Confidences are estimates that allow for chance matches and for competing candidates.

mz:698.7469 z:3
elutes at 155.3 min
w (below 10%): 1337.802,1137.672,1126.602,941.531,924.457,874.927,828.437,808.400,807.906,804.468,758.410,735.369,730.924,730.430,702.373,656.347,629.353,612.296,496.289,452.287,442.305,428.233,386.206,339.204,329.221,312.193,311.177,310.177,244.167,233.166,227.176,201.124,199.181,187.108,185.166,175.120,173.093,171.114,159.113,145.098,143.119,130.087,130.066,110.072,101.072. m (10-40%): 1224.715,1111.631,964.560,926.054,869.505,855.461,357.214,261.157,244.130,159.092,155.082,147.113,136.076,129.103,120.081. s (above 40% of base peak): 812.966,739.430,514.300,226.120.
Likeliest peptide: GSVLLFPSRPGLLKDPGVGGK (high, 99%)
Chemical formula: C96H160N26O26 | Precursor mass error: +9.1 ppm | Explained intensity: 68% | Protein match: tRNA (34-2'-O)-methyltransferase regulator WDR6 (WDR6, Q9NNW5) | Residues: 513-533 | Organism: Homo sapiens | Observed mass: 2093.219 Da | Order taken from the database: G1-V3, P7-R9, P10-G11, K14-D15, P16-V18
Interpreted peaks:
120.081,immonium F
129.103,y1-18
130.087,y1-17
143.119,int GL-28
147.113,y1
155.082,int PG
171.114,int GL
187.108,y2-17
199.181,int LL-28
226.120,b3-18
227.176,int LL
244.130,b3
261.157,y3
329.221,a4
339.204,b4-18
357.214,b4
452.287,b5-18
514.300,y6
612.296,y7-17
730.430,y15-18(2+)
730.924,y15-17(2+)
739.430,y15(2+)
812.966,y16(2+)
869.505,y17(2+)
926.054,y18(2+)
1111.631,b11
1137.672,y12
1224.715,b12
1337.802,b13

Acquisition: Organism: Homo sapiens. Sample details: material: cell line; strain: IOSE397. Protease used: trypsin. Spectra were acquired by HCD fragmentation.